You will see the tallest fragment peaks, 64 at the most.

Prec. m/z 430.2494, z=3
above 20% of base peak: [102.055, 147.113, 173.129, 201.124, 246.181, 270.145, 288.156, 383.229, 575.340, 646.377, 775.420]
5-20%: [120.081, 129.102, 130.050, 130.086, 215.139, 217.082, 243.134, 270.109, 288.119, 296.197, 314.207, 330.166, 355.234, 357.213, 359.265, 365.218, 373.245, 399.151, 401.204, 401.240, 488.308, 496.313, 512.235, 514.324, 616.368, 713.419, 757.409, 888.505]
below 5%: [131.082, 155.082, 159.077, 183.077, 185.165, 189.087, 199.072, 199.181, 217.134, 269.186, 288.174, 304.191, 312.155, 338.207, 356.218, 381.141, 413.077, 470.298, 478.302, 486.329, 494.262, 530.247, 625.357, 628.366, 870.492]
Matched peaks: 147.113 [y1 +K] | 246.181 [y2 +V] | 359.265 [y3 +L] | 488.308 [y4 +E] | 575.340 [y5 +S] | 288.174 [y5++] | 646.377 [y6 +A] | 775.420 [y7 +E] | 888.505 [y8 +L] | 201.124 [b2 +SL] | 288.156 [b3 +S] | 401.240 [b4 +L] | 514.324 [b5 +L] | 129.102 [y1-H2O] | 130.086 [y1-NH3] | 470.298 [y4-H2O] | 628.366 [y6-H2O] | 757.409 [y7-H2O] | 870.492 [y8-H2O] | 270.145 [b3-H2O] | 383.229 [b4-H2O] | 496.313 [b5-H2O] | 625.357 [b6-H2O] | 173.129 [a2] | 373.245 [a4] | 486.329 [a5] | 131.082 [AS-CO internal] | 159.077 [AS internal] | 189.087 [SE-CO internal] | 199.072 [SE-H2O internal] | 215.139 [LE-CO internal] | 217.082 [SE internal] | 243.134 [LE internal] | 270.109 [EAS-H2O internal] | 288.119 [EAS internal] | 296.197 [LSL-H2O internal] | 312.155 [SEL-H2O internal] | 314.207 [LSL internal] | 330.166 [SEL internal] | 338.207 [LLE-H2O internal] | 356.218 [LLE internal] | 401.204 [LEAS internal] | 102.055 [immonium E]
Leading candidate: SLSLLEASELVK - very strong
Mods: none
Chemical formula: C57H101N13O20
Calculated monoisotopic mass: 1287.7286 Da
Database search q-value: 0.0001
From protein: Large ribosomal subunit protein bL12 (rplL, P23349)
Position in protein: 14-25
Order taken from the database: S1-L2

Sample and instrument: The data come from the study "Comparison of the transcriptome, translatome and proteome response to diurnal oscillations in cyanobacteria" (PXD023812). Biological source: Synechocystis sp. PCC 6803 substr. GT-I. Experimental condition: strain: PCC 6803 substrain GT-I; material: cells; medium: BG-11; setting: turbidostat photobioreactor, artificial day-night light regime, 7% CO2. Proteins were digested with trypsin. Which instrument and fragmentation? Q Exactive HF and HCD.